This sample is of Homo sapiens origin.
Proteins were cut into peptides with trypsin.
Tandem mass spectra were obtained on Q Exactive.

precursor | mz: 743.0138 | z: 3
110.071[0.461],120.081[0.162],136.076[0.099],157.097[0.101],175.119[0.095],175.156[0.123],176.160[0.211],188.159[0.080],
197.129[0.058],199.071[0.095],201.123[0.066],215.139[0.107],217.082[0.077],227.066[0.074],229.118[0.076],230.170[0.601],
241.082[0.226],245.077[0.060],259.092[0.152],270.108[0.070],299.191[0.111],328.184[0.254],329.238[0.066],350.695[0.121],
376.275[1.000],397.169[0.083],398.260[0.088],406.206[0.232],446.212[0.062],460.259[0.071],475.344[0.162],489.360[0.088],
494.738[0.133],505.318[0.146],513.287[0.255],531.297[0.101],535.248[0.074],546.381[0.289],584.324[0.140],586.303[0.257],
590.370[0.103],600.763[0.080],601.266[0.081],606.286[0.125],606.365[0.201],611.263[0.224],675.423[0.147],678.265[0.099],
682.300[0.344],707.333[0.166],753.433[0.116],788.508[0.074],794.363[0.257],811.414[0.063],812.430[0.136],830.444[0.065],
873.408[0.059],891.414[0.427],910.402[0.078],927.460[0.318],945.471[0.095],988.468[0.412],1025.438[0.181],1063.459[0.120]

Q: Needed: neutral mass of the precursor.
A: The calculation (m/z − 1.00728) × 3 returns 2226.020 Da.

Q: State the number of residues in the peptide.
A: Its length is 19 residues.

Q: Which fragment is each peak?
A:
175.12 y1
406.21 y4
535.25 y5
606.29 y6
707.33 y7
794.36 y8
891.41 y9
446.21 y9++
988.47 y10
494.74 y10++
397.17 b1
611.26 b3
682.30 b4
1025.44 b7
873.41 y9-H2O
398.26 b2-H3PO4
513.29 b3-H3PO4
584.32 b4-H3PO4
812.43 b6-H3PO4
927.46 b7-H3PO4
230.17 intact tag

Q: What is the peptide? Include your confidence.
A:
- (+229.16)-S(+79.97)VDALDDLTPPSTAESGSR (confident)

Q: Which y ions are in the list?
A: y1, y4, y5, y6, y7, y8, y9 and y10.

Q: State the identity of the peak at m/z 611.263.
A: m/z 611.263, ion b3, the first 3 residues (SVD), charge 1+.